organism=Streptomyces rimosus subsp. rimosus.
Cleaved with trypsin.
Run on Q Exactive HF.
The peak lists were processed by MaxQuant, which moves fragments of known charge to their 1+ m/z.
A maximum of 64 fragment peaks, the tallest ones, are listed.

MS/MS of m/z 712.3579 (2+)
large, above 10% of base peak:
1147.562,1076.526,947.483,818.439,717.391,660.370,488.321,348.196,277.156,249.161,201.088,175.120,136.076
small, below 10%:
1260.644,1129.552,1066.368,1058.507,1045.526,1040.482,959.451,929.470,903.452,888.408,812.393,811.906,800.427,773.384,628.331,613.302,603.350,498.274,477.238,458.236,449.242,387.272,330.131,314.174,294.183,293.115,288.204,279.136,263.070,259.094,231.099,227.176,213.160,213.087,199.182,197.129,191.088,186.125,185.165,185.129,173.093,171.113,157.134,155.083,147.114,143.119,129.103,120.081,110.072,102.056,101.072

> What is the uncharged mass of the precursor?
1422.701 Da, from (m/z − 1.00728) × 2.

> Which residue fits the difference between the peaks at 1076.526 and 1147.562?
Delta = 71.036; match: alanine (A) (residue mass 71.037).

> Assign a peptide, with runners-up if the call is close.
YLAEETGGDTVLR
Chance of being right: 0.99

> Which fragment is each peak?
1147.562 is y11 | 249.161 is a2 | 136.076 is imm(Y) | 277.156 is b2 | 818.439 is y8 | 947.483 is y9 | 717.391 is y7 | 1076.526 is y10 | 488.321 is y4 | 175.120 is y1 | 201.088 is int(AE) | 348.196 is b3 | 660.370 is y6 | 929.470 is y9-H2O | 1129.552 is y11-H2O | 173.093 is int(AE-CO) | 330.131 is int(AEE) | 1058.507 is y10-H2O | 185.129 is int(LA) | 1260.644 is y12 | 288.204 is y2 | 102.056 is imm(E) | 185.165 is int(VL-CO) | 800.427 is y8-H2O | 477.238 is b4 | 259.094 is int(EE) | 314.174 is int(LAE) | 213.087 is int(ET-H2O) | 387.272 is y3 | 157.134 is int(LA-CO) | 603.350 is y5 | 449.242 is a4 | 213.160 is int(VL) | 231.099 is int(ET)

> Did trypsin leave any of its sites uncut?
Count: 0.

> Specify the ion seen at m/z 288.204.
At m/z 288.204: y2, corresponding to the last 2 residues (LR), charge 1+.